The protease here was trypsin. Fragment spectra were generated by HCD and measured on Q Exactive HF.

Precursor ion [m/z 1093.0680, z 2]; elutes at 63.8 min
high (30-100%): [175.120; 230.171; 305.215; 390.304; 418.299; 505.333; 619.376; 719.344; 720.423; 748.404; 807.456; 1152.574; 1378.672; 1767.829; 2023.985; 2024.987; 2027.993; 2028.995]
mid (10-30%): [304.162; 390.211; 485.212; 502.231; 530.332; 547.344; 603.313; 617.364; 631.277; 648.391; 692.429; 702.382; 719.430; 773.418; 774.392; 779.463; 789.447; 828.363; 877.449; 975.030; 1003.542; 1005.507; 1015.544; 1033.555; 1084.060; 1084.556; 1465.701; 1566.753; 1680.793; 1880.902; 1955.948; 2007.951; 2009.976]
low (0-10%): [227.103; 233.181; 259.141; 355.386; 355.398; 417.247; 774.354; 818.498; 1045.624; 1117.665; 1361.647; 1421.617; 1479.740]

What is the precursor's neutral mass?
Using (m/z − 1.00728) × 2, the mass is 2184.121 Da.

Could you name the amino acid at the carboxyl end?
Residue: arginine (R).

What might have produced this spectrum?
#1 (+304.21)-LSNTSPEFQEMSLLER - very high

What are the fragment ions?
175.120 is y1, 227.103 is PE internal, 304.162 is y2, 305.215 is intact tag, 390.304 is a1, 417.247 is y3, 418.299 is b1, 502.231 is PEFQ internal, 505.333 is b2, 530.332 is y4, 617.364 is y5, 619.376 is b3, 631.277 is PEFQE internal, 692.429 is a4, 720.423 is b4, 748.404 is y6, 779.463 is a5, 789.447 is b5-H2O, 807.456 is b5, 877.449 is y7, 1005.507 is y8, 1015.544 is b7-H2O, 1033.555 is b7, 1084.060 is precursor-H2O^2, 1084.556 is precursor-NH3^2, 1152.574 is y9, 1361.647 is y11-NH3, 1378.672 is y11, 1465.701 is y12, 1566.753 is y13, 1680.793 is y14, 1767.829 is y15

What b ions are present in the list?
b1, b2, b3, b4, b5 and b7.

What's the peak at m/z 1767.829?
Peak m/z 1767.829 -> y15: the last 15 residues (SNTSPEFQEMSLLER), charge 1+.

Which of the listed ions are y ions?
y1, y2, y3, y4, y5, y6, y7, y8, y9, y11, y12, y13, y14 and y15.

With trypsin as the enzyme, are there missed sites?
None were missed.